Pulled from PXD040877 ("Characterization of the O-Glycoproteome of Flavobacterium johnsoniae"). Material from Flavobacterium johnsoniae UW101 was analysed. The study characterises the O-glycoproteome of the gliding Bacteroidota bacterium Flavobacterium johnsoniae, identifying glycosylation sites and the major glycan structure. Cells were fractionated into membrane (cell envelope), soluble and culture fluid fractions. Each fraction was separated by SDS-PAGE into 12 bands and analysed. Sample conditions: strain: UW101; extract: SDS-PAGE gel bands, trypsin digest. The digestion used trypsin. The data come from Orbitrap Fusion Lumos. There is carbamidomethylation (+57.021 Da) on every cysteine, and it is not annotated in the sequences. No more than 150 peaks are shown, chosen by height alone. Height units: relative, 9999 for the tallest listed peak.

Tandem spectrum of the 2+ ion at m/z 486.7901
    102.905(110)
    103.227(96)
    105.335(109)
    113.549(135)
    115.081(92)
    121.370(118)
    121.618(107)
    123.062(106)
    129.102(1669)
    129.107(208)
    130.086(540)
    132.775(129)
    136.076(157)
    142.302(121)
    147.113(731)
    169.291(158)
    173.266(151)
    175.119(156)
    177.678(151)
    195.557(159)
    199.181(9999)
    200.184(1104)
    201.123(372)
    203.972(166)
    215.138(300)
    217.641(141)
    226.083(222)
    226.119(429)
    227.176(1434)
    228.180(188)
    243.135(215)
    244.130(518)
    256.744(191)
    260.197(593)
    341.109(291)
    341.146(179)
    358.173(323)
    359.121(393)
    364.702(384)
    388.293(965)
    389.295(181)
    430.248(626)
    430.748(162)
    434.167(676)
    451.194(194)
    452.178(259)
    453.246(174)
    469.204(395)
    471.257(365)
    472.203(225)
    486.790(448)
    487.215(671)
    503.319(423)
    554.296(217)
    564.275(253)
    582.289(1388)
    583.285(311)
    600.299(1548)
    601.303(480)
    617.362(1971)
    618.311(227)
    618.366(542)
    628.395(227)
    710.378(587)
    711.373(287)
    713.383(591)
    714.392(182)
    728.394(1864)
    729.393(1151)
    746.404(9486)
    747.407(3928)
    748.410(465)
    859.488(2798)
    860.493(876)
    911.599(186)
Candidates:
- LIENDKLK - 0.99
Modifications: none; Explained intensity: 80%; Bond coverage: 7 of 7; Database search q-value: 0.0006; Protein: Beta-lactamase (Fjoh_2105, A5FI36); Protein positions: 89-96; Observed mass: 971.566 Da; Order taken from the database: none
Marked peaks:
  129.102 y1-18
  130.086 y1-17
  147.113 y1
  199.181 a2
  200.184 a2 13C
  215.138 int(IE-28)
  227.176 b2
  228.180 b2 13C
  243.135 int(IE)
  244.130 int(DK)
  260.197 y2
  341.109 int(END-18)
  358.173 int(NDK)
  359.121 int(END)
  364.702 y6-18(2+)
  388.293 y3
  389.295 y3 13C
  430.248 y7(2+)
  430.748 y7(2+) 13C
  471.257 int(NDKL)
  472.203 int(IEND)
  486.790 parent(2+)
  487.215 int(ENDK)
  503.319 y4
  617.362 y5
  618.366 y5 13C
  713.383 b6
  714.392 b6 13C
  728.394 y6-18
  729.393 y6-18 13C
  746.404 y6
  747.407 y6 13C
  748.410 y6 13C2
  859.488 y7
  860.493 y7 13C